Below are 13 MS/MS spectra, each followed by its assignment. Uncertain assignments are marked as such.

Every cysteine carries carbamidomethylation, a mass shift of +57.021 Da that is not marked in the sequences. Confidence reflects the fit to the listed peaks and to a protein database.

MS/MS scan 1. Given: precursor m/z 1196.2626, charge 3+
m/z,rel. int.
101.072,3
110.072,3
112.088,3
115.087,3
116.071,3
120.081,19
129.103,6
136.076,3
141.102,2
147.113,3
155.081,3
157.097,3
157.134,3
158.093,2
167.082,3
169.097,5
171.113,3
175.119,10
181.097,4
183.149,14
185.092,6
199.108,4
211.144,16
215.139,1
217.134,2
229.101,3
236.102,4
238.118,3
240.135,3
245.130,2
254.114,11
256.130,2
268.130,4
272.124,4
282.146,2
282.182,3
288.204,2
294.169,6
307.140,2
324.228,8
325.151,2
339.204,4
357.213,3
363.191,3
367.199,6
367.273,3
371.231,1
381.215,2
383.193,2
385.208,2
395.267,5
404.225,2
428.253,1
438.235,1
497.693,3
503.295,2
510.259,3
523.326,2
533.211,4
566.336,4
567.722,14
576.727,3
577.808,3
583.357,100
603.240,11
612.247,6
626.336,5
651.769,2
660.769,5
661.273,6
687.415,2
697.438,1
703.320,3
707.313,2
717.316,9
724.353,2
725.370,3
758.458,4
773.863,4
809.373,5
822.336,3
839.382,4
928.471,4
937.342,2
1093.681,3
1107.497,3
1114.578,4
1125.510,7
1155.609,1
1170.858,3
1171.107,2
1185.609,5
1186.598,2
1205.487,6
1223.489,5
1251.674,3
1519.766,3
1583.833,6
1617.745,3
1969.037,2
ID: RHS[+79.9663]FVDDGASAPLLAPSSLPTSIASVETDPPTLR as its M+2 isotope
Estimated confidence: 0.99
Elemental formula: C153H247N42O55P
Share of listed intensity explained: 77%
Measured neutral mass: 3585.766 Da (M+2 peak)
Fragment annotation:
- y5, 583.357
- imm. F, 120.081
- PL internal, 211.144
- PL-CO internal, 183.149
- b10-H2O++, 567.722
- PSS-H2O internal, 254.114
- b11-H2O++, 603.240
- y1, 175.119
- b13++, 717.316
- PLL internal, 324.228
- b11-H3PO4, 1125.510
- y15, 1583.833
- b2, 294.169
- b11-H2O, 1205.487
- PS internal, 185.092
- b12++ M+1, 661.273
- b11++, 612.247
- APLL internal, 395.267
- b11, 1223.489
- b12++, 660.769
- b15++, 809.373
- y11, 1185.609
- AP internal, 169.097
- b7-H3PO4, 839.382
- PSS internal, 272.124
- PT-H2O internal, 181.097
- y10, 1114.578
- b9++, 533.211
- PT internal, 199.108
- b14++, 773.863
- y8, 928.471
- y5-NH3, 566.336
- APL internal, 282.182
- b3-H3PO4, 363.191
- PS-H2O internal, 167.082
- b4-H3PO4, 510.259
- PT-CO internal, 171.113
- b10++, 576.727
- b15-H3PO4, 1519.766
- PS-CO internal, 157.097
- imm. H, 110.072
- b15, 1617.745
- SAP-H2O internal, 238.118
- y25-H2O++, 1251.674
- imm. R-NH3, 112.088
- b8++, 497.693
- b6, 822.336
- AP-CO internal, 141.102
- b5, 707.313
- PSSL internal, 385.208
- b6-H3PO4, 724.353
- y2, 288.204
- y1-NH3, 158.093
- b12-H2O++, 651.769
- SAP internal, 256.130
- y11 M+1, 1186.598
- TL internal, 215.139
- IASV internal, 371.231

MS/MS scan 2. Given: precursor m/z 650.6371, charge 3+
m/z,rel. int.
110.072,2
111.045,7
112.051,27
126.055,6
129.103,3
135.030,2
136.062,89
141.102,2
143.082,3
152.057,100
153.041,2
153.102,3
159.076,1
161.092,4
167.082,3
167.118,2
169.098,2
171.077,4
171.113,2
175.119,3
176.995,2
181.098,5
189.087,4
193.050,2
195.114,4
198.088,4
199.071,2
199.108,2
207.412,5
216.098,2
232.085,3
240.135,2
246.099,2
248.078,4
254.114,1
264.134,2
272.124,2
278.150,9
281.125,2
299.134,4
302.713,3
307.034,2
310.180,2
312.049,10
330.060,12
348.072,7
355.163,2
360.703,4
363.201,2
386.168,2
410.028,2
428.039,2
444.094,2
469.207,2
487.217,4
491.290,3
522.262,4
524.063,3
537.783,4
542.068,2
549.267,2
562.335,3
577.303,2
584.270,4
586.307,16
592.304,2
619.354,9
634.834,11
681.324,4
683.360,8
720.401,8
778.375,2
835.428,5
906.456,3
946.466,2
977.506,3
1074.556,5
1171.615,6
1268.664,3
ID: TSTNT[+79.9663]PPPPAADTGASTRK
Estimated confidence: 0.65
Lower-ranked matches: TST[+79.9663]NTPPPPAADTGASTRK (prob. 0.20); TS[+79.9663]TNTPPPPAADTGASTRK (prob. 0.05); T[+79.9663]STNTPPPPAADTGASTRK (prob. 0.05)
The site of the modification is ambiguous.
Measured neutral mass: 1948.889 Da
Fragment annotation (top candidate):
- y12++, 586.307
- y13++, 634.834
- y6, 619.354
- y7, 720.401
- y14++, 683.360
- y12, 1171.615
- y11, 1074.556
- y8, 835.428
- b2, 189.087
- b5-H3PO4, 487.217
- y11++, 537.783
- y7++, 360.703
- a2, 161.092
- GAS-H2O internal, 198.088
- b6-H3PO4, 584.270
- b7-H3PO4, 681.324
- b2-H2O, 171.077
- y5, 562.335
- y1-H2O, 129.103
- y9, 906.456
- y13, 1268.664
- y4, 491.290
- y10, 977.506
- b3-H2O, 272.124
- GAS internal, 216.098
- PPPA internal, 363.201
- y6++, 310.180
- b8-H3PO4, 778.375
- PPPAAD internal, 549.267
- b10-H3PO4, 946.466
- PAA internal, 240.135
- PAAD internal, 355.163
- y12-H2O++, 577.303
- b4-H2O, 386.168

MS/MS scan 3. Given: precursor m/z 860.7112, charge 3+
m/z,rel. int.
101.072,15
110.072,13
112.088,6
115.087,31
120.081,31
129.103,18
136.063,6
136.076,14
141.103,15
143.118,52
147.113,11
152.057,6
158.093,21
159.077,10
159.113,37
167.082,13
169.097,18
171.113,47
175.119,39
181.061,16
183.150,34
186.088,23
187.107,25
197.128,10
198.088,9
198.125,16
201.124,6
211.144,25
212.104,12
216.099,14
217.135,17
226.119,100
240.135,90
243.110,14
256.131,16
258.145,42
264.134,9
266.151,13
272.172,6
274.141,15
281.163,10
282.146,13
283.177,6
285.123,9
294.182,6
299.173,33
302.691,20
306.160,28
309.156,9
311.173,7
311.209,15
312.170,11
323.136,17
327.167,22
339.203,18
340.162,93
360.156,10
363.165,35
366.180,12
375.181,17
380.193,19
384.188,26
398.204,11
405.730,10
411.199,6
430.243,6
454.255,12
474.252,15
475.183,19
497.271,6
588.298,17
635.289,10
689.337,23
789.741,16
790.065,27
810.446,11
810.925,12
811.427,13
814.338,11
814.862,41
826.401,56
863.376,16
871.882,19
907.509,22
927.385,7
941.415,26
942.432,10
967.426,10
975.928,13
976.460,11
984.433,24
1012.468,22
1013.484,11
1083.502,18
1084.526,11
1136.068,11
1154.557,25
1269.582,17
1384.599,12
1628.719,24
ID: GLSVSAPQNPFDDAAADHTNVS[+79.9663]MR
Estimated confidence: 0.99
Elemental formula: C104H163N32O41PS
Precursor error: +0.2 ppm
Share of listed intensity explained: 50%
Measured neutral mass: 2579.112 Da
Fragment annotation:
- PQN internal, 340.162
- b3-H2O, 240.135
- y7-H3PO4, 826.401
- a2, 143.118
- b2, 171.113
- b3, 258.145
- y15-H3PO4++, 814.862
- y1, 175.119
- imm. F, 120.081
- y2, 306.160
- SAPQ internal, 384.188
- y8-H3PO4, 941.415
- y11-H3PO4, 1154.557
- y15-H3PO4, 1628.719
- y18-H3PO4++, 984.433
- y6-H3PO4, 689.337
- y9-H3PO4, 1012.468
- y1-NH3, 158.093
- y16-H3PO4++, 871.882
- PFDD internal, 475.183
- y10-H3PO4, 1083.502
- b4-H2O, 339.203
- y12-H3PO4, 1269.582
- y3-H3PO4, 375.181
- y5-H3PO4, 588.298
- SAP internal, 256.131
- imm. Q, 101.072
- y4-H3PO4, 474.252
- SVS internal, 274.141
- imm. H, 110.072
- y17-H2O++, 975.928
- y13-H3PO4, 1384.599
- y9-H3PO4 M+1, 1013.484
- y12-H3PO4++, 635.289
- y8-H3PO4 M+1, 942.432
- PFD internal, 360.156
- imm. R-NH3, 112.088
- b6-H2O, 497.271
- APQN internal, 411.199

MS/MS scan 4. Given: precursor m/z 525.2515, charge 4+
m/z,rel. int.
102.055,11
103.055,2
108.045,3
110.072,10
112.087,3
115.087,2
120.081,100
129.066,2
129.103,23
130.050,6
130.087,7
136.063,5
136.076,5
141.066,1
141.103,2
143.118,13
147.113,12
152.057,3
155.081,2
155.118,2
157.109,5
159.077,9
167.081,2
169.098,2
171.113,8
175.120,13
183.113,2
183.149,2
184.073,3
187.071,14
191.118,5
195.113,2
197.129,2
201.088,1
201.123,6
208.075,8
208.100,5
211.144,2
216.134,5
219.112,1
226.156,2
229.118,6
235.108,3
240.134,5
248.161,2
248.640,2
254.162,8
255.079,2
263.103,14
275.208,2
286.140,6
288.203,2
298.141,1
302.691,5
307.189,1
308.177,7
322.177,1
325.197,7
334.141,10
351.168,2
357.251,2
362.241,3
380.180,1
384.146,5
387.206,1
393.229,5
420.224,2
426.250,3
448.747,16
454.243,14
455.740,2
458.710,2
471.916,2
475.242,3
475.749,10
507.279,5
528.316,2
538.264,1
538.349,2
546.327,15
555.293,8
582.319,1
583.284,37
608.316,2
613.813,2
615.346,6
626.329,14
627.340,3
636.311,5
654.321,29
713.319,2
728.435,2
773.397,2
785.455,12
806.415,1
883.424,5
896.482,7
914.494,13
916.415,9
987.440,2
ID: RPAEEAFDAVEGLS[+79.9663]PSSKK
Estimated confidence: 0.98
Elemental formula: C87H141N24O34P
Precursor error: -0.5 ppm
Share of listed intensity explained: 73%
Measured neutral mass: 2096.977 Da
Fragment annotation:
- imm. F, 120.081
- b5, 583.284
- b6, 654.321
- y1-H2O, 129.103
- y5, 546.327
- a6, 626.329
- FD internal, 263.103
- b4, 454.243
- DA internal, 187.071
- AV-CO internal, 143.118
- y9-H3PO4, 914.494
- y8-H3PO4, 785.455
- y1, 147.113
- imm. E, 102.055
- AFD internal, 334.141
- DA-CO internal, 159.077
- b8, 916.415
- a5, 555.293
- b2, 254.162
- AV internal, 171.113
- b3, 325.197
- y1-NH3, 130.087
- b3-NH3, 308.177
- DAV internal, 286.140
- y6-H3PO4, 615.346
- VE internal, 229.118
- VE-CO internal, 201.123
- y4-H2O++, 216.134
- y10-H3PO4++, 507.279
- y8-H3PO4++, 393.229
- y8, 883.424
- b6-H2O, 636.311
- FD-CO internal, 235.108
- a6 M+1, 627.340
- imm. R-NH3, 112.087
- y3, 362.241
- a4, 426.250
- PA internal, 169.098
- y6, 713.319
- y7-H3PO4, 728.435
- y2, 275.208
- b9, 987.440
- b8++, 458.710
- PA-CO internal, 141.103
- y5-H2O, 528.316
- b4-NH3++, 219.112
- b3-H2O, 307.189
- PAE internal, 298.141
- AE internal, 201.088

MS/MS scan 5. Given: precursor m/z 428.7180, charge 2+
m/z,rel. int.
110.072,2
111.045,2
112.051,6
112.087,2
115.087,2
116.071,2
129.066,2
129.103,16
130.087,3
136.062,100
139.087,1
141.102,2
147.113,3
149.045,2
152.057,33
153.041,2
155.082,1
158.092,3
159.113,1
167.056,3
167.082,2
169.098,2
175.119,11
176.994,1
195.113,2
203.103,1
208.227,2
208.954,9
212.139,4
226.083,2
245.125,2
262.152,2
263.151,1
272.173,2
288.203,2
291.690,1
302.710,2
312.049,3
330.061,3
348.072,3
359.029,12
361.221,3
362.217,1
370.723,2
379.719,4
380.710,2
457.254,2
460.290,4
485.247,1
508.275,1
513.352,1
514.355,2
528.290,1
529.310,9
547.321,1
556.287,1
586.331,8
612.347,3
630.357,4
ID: unassigned
Measured neutral mass: 855.421 Da

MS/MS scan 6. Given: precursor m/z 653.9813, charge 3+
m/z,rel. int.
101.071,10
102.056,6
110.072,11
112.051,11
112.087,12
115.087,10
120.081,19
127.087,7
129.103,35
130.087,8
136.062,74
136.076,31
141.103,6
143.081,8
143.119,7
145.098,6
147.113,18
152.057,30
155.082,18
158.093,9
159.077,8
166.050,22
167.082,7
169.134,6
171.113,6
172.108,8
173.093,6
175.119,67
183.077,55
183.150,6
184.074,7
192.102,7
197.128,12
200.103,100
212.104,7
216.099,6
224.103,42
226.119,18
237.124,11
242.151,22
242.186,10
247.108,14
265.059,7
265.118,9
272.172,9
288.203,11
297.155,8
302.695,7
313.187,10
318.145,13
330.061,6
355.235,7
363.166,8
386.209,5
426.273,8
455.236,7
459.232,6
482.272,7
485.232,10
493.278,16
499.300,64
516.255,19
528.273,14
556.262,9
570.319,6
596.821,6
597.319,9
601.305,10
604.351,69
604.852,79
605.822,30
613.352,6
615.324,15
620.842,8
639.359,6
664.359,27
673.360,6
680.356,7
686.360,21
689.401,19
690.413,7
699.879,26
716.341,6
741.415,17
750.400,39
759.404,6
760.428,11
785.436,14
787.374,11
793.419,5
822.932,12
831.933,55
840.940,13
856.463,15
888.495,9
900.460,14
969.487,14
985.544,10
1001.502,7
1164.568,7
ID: AQYTASTGSSLRAS[+79.9663]PNLR
Estimated confidence: 0.90
Elemental formula: C78H131N26O31P
Precursor error: +0.5 ppm
Share of listed intensity explained: 33%
Measured neutral mass: 1958.922 Da
Fragment annotation:
- b2, 200.103
- y1, 175.119
- y4, 499.300
- b2-NH3, 183.077
- y16-H3PO4++, 831.933
- y15-H3PO4++, 750.400
- imm. Y, 136.076
- y13-H3PO4++, 664.359
- y14-H3PO4++, 699.879
- imm. R-NH3, 112.087
- y2, 288.203
- imm. Q, 101.071
- y1-NH3, 158.093
- b3, 363.166
- y12-H3PO4++, 620.842
- a2, 172.108
- y4-NH3, 482.272
- y6-H3PO4, 639.359
- y11-H3PO4++, 570.319

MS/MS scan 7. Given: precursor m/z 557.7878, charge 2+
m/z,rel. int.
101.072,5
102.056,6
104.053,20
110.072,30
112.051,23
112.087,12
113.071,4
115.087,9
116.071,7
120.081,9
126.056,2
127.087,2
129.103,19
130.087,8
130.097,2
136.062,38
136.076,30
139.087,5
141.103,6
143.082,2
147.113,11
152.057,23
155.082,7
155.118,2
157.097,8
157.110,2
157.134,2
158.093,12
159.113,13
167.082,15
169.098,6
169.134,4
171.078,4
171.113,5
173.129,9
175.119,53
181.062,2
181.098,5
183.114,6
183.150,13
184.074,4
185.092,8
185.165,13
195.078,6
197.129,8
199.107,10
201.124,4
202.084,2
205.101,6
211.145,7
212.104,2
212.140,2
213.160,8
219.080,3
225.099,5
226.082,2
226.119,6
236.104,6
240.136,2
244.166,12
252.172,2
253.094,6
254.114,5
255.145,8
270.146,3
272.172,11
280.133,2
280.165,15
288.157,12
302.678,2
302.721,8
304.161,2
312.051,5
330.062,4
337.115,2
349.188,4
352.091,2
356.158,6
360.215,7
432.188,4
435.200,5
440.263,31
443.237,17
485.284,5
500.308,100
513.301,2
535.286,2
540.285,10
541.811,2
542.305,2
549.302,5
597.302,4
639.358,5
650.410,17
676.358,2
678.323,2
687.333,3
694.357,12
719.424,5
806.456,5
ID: LPSS[+79.9663]PLPAPR
Estimated confidence: 0.90
Lower-ranked matches: LPS[+79.9663]SPLPAPR (prob. 0.10)
The site of the modification is ambiguous.
Elemental formula: C47H80N13O16P
Precursor error: +2.4 ppm
Share of listed intensity explained: 20%
Measured neutral mass: 1113.561 Da
Fragment annotation (top candidate):
- y1, 175.119
- y4, 440.263
- b3-H2O, 280.165
- a2, 183.150
- y1-NH3, 158.093
- imm. R-NH3, 112.087
- y2, 272.172
- y2-NH3, 255.145
- b2, 211.145
- y7-H3PO4++, 360.215
- y8-H3PO4, 806.456
- y7-H3PO4, 719.424
- y1-H2O, 157.110
- PSS[+79.9663] internal, 352.091

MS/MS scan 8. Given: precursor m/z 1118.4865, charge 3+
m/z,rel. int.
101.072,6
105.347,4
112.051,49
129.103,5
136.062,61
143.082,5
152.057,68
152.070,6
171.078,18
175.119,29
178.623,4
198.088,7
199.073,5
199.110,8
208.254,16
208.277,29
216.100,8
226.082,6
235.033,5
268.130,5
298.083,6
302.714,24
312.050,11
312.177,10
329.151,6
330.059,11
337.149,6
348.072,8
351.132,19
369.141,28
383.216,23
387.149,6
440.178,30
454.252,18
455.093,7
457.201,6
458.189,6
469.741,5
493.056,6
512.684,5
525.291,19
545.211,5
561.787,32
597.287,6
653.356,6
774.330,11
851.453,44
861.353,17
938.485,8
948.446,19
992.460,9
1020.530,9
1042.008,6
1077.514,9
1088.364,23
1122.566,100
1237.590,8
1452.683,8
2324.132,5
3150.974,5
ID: unknown
Measured neutral mass: 3352.438 Da

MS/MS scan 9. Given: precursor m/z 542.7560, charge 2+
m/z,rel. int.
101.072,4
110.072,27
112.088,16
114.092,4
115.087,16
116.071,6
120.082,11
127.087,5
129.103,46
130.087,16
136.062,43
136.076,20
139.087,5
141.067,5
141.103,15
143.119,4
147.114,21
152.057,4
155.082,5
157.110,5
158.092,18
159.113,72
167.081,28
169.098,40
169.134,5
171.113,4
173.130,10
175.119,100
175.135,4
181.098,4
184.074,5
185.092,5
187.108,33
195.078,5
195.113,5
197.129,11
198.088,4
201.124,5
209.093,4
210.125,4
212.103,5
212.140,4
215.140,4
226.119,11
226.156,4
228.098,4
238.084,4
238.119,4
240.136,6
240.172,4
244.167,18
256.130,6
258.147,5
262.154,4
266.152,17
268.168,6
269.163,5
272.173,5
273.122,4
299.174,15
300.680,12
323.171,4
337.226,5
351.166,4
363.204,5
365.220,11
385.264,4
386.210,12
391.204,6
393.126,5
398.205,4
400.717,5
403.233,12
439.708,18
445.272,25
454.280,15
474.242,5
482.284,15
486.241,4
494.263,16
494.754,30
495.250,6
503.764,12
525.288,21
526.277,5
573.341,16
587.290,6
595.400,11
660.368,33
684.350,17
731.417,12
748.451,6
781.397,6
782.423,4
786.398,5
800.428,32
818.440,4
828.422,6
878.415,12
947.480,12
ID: SVS[+79.9663]ASGLIDR
Estimated confidence: 0.75
Lower-ranked matches: S[+79.9663]VSASGLIDR (prob. 0.20)
The site of the modification is ambiguous.
Measured neutral mass: 1083.497 Da
Fragment annotation (top candidate):
- y1, 175.119
- a2, 159.113
- b2-H2O, 169.098
- b2, 187.108
- y6, 660.368
- y8-H3PO4, 800.428
- y1-NH3, 158.092
- imm. R-NH3, 112.088
- y5, 573.341
- y3-NH3, 386.210
- y7, 731.417
- y3, 403.233
- SGL-H2O internal, 240.136
- b3-H3PO4, 256.130
- y1-H2O, 157.110
- SGL internal, 258.147
- y8-H3PO4++, 400.717
- y2-NH3, 273.122

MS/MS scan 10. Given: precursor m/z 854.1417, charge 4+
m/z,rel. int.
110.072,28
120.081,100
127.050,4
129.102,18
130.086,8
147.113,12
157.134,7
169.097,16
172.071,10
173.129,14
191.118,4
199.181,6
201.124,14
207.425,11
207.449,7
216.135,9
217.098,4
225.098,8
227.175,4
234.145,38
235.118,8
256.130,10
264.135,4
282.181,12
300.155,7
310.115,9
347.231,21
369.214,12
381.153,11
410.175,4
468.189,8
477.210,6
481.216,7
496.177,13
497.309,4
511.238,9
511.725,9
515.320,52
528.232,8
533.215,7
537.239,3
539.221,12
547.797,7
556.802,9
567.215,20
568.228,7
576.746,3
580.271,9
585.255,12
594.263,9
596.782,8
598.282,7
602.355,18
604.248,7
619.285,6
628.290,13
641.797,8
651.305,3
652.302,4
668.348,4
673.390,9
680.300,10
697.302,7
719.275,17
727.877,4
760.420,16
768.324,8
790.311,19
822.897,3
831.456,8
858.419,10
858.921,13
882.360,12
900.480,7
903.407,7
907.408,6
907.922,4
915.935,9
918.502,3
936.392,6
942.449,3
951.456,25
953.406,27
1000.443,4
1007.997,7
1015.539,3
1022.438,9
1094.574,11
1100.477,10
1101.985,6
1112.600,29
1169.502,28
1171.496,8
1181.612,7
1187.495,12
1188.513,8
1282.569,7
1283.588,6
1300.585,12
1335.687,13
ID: unassigned
Measured neutral mass: 3412.538 Da

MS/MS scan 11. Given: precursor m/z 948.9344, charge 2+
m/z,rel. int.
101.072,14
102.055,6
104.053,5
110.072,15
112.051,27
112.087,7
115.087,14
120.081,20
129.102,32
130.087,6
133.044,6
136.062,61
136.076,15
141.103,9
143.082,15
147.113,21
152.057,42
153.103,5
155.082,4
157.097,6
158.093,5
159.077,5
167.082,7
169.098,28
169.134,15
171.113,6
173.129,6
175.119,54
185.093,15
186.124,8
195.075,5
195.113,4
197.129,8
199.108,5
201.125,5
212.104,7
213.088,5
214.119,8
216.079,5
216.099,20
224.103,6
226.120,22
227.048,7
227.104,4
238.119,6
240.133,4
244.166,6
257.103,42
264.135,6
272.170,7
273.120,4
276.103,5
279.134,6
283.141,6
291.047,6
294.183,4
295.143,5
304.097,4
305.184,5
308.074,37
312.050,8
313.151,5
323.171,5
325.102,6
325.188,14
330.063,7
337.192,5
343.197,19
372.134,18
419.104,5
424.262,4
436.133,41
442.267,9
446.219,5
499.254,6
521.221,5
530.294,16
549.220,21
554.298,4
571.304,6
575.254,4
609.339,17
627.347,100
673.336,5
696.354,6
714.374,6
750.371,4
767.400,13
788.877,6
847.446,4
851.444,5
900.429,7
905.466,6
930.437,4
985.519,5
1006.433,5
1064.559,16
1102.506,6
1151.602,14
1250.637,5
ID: CM[+15.9949]QLVSPSLAS[+79.9663]PPQTGK
Estimated confidence: 0.50
Lower-ranked matches: CM[+15.9949]QLVS[+79.9663]PSLASPPQTGK (prob. 0.45)
The site of the modification is ambiguous.
Measured neutral mass: 1895.854 Da
Fragment annotation (top candidate):
- y6, 627.347
- b3, 436.133
- b2, 308.074
- y1-H2O, 129.102
- y1, 147.113
- b4, 549.220
- b3-CH4SO, 372.134
- y6-H2O, 609.339
- y5, 530.294
- imm. Q, 101.072
- y12-H3PO4, 1151.602
- y8-H3PO4, 767.400
- y2-H2O, 186.124
- a1, 133.044
- y1-NH3, 130.087
- a4, 521.221
- b3-NH3, 419.104
- PPQ internal, 323.171
- imm. M, 104.053
- y3, 305.184

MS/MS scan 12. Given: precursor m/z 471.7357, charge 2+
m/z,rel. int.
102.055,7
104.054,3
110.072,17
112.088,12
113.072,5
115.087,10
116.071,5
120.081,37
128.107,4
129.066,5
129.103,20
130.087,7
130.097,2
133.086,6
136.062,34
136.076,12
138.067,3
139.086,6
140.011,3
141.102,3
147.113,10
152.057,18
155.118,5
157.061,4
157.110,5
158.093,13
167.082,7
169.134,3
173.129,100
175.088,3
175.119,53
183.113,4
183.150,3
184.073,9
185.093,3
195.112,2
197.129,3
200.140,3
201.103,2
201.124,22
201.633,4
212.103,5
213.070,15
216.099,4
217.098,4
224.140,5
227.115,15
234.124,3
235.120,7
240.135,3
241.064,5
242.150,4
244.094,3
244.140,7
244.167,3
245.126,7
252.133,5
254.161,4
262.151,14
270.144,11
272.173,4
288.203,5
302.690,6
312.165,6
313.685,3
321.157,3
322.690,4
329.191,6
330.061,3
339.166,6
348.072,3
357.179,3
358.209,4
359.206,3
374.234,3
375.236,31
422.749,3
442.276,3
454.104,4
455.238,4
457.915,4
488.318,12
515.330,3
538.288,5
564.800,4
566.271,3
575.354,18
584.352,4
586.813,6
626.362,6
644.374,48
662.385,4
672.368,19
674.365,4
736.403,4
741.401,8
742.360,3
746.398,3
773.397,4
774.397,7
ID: SLS[+79.9663]ISSIR
Estimated confidence: 0.95
Elemental formula: C36H68N11O16P
Precursor error: -1.6 ppm
Share of listed intensity explained: 38%
Measured neutral mass: 941.457 Da
Fragment annotation:
- a2, 173.129
- y1, 175.119
- y6-H3PO4, 644.374
- y3, 375.236
- b2, 201.124
- y5, 575.354
- y1-NH3, 158.093
- imm. R-NH3, 112.088
- b3-H3PO4, 270.144
- y2, 288.203
- y1-H2O, 157.110
- b2-H2O, 183.113
- y3-NH3, 358.209
- y6-H3PO4++, 322.690
- prec-H3PO4++, 422.749

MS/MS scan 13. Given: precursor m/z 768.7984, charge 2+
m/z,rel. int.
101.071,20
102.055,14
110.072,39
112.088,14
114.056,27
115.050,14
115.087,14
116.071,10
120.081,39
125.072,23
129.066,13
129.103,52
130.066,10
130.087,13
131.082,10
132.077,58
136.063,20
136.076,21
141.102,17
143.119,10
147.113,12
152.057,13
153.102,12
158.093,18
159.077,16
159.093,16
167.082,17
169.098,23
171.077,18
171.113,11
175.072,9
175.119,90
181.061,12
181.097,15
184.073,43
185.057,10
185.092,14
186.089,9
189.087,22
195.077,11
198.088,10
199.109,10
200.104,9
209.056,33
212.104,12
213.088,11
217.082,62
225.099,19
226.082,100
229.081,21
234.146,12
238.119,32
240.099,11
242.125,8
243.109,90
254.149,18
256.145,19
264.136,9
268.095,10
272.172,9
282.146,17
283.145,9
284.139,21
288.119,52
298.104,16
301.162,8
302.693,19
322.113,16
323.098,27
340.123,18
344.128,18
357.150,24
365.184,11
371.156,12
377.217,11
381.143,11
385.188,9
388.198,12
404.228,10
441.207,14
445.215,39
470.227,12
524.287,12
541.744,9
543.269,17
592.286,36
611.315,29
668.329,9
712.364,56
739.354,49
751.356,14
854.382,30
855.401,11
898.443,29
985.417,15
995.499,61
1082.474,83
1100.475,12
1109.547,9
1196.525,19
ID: NQNPMDFFGSGS[+79.9663]R
Estimated confidence: 0.60
Lower-ranked matches: NQNPMDFFGS[+79.9663]GSR (prob. 0.35)
The site of the modification is ambiguous.
Measured neutral mass: 1535.582 Da
Fragment annotation (top candidate):
- b2-NH3, 226.082
- b2, 243.109
- y1, 175.119
- y10-H3PO4, 1082.474
- y7-H3PO4, 739.354
- y5-H3PO4, 445.215
- imm. F, 120.081
- y6-H3PO4, 592.286
- y8-H3PO4, 854.382
- b3, 357.150
- imm. Q, 101.071
- y11-H3PO4, 1196.525
- b2-H2O, 225.099
- PMD internal, 344.128
- b3-NH3, 340.123
- y1-NH3, 158.093
- y9-H3PO4, 985.417
- imm. R-NH3, 112.088
- y4-H3PO4, 388.198
- y3-H2O, 381.143
- y10-H3PO4++, 541.744
- y3-H3PO4, 301.162

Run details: The material is from Neurospora crassa. The study asks how Neurospora crassa changes protein phosphorylation in the first minutes after sensing plant cell wall-related sugars. Sucrose-grown wild-type mycelium was starved briefly, then shifted for 2 min to D-galacturonic acid plus L-rhamnose, D-glucose, D-xylose, cellobiose or glucomannodextrins, or kept for 1 h without carbon, with 4 biological replicates. Global proteome and IMAC-enriched phosphoproteome were measured label-free. Acquisition instrument: Q Exactive.